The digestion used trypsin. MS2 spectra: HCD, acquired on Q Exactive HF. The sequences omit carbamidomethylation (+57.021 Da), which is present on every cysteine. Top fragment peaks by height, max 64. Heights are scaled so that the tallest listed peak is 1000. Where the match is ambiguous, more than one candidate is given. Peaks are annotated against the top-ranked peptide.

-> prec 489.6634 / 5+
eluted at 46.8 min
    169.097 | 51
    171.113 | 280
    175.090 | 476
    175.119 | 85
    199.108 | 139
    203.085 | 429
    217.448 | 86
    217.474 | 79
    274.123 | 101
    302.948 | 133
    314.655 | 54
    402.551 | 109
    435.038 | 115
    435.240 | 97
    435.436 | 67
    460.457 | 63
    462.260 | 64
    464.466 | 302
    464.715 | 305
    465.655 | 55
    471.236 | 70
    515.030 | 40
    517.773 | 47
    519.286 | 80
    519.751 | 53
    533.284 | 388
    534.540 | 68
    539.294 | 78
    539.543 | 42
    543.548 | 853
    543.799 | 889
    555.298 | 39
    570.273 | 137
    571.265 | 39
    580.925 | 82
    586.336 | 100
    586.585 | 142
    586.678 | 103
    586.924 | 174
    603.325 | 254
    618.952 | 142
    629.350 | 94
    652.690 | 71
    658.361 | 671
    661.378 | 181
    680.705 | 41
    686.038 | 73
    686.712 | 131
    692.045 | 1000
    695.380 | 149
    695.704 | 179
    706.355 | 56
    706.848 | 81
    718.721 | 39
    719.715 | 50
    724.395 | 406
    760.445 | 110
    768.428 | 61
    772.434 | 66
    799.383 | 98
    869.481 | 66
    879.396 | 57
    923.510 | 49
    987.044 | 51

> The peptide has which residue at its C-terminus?
Arginine [R].

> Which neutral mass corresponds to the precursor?
Neutral mass: 2443.281 Da; formula: (m/z − 1.00728) × 5.

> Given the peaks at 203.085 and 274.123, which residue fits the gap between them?
The gap equals 71.038 and corresponds to alanine (A), which has a residue mass of 71.037.

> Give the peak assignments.
692.045 y18 3+, 658.361 y17 3+, 175.090 a2, 203.085 b2, 724.395 y19 3+, 533.284 y4, 171.113 internal PT-CO, 603.325 y10 2+, 661.378 y5, 199.108 internal PT, 435.038 y19 5+, 760.445 y6, 402.551 y10 3+, 274.123 b3, 586.336 y15 3+, 435.240 y19 5+ iso1, 629.350 y16 3+, 175.119 y1, 435.436 y19 5+ iso2, 772.434 y13 2+, 462.260 y7 2+, 987.044 y17 2+, 169.097 internal AP, 923.510 y7, 517.773 y8-NH3 2+

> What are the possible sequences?
- MAAPTSEGRPLKPGQYVKPNFR [confident, 99%]